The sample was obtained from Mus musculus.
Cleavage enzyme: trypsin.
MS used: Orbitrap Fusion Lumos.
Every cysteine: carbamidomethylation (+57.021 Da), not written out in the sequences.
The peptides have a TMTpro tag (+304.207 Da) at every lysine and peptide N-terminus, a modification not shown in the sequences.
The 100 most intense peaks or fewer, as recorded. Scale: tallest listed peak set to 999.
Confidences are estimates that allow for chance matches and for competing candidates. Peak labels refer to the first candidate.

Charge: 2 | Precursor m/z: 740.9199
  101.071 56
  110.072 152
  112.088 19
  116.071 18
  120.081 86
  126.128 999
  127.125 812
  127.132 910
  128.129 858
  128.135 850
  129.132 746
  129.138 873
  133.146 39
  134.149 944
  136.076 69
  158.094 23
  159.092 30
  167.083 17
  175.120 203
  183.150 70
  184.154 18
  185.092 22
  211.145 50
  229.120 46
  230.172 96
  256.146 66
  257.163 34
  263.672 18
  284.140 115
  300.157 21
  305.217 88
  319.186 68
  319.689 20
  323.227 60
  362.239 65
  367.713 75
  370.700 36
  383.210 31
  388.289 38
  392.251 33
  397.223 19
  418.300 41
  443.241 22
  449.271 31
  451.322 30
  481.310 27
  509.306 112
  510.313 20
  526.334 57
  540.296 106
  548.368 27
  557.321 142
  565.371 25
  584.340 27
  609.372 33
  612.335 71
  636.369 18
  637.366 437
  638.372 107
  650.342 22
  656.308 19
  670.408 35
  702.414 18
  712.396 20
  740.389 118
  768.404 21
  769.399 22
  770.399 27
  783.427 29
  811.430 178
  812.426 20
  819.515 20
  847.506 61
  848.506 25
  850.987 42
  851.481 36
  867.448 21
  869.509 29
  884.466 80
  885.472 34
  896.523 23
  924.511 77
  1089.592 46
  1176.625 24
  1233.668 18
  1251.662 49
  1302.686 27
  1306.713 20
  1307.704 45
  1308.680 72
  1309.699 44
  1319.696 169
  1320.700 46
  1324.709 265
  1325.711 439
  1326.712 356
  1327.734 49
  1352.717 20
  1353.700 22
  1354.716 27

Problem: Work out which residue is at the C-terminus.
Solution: Arginine (R).

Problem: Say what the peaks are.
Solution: 126.128 [reporter ion], 134.149 [reporter ion], 127.132 [reporter ion], 129.138 [reporter ion], 128.129 [reporter ion], 128.135 [reporter ion], 127.125 [reporter ion], 129.132 [reporter ion], 175.120 [y(1)], 811.430 [b(5)], 557.321 [y(4)], 540.296 [y(4)-NH3], 305.217 [tag ion], 924.511 [b(6)], 612.335 [b(3)], 136.076 [imm. Y], 101.071 [imm. Q], 1089.592 [y(9)], 133.146 [reporter ion], 670.408 [y(5)], 257.163 [y(2)-NH3], 392.251 [b(1)], 383.210 [internal PWV], 449.271 [b(2)], 159.092 [imm. W], 869.509 [y(7)], 584.340 [a(3)], 158.094 [y(1)-NH3], 896.523 [a(6)], 443.241 [y(3)-NH3], 1306.713 [b(9)], 397.223 [internal LPW], 112.088 [imm. R-NH3]

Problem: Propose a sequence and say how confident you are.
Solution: {"SGYQALPWVR": 0.99}

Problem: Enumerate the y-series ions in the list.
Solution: y1, y4, y5, y7 and y9.

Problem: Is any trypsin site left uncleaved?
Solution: There are none.

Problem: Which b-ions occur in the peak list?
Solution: b1, b2, b3, b5, b6 and b9.